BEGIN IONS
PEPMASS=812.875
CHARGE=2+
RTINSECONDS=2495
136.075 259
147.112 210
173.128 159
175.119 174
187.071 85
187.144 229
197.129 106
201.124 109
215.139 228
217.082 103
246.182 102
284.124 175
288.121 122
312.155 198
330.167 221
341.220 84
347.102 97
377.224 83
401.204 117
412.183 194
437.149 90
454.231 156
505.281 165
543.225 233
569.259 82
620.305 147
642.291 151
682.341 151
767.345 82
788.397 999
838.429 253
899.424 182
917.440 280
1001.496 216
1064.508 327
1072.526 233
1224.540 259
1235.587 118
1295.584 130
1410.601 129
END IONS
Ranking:
1. GSGSTYAYGVLDSGYK: high
Matched intensity: 23%; Bonds covered: 8 of 15; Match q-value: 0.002; Residues the ladder does not order: G1-T5, G9-V10, S13-Y15
Annotation: immonium Y at 136.075, y(1) at 147.112, y(4) at 454.231, y(5) at 569.259, y(6) at 682.341, y(8) at 838.429, y(9) at 1001.496, y(10) at 1072.526, y(11) at 1235.587

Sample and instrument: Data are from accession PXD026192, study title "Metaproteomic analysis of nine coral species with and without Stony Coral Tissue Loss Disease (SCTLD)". Sample details: organism: Meandrina meandrites; material: coral nubbin (tissue with skeleton). Proteins were digested with trypsin. Recorded on Orbitrap Fusion Lumos.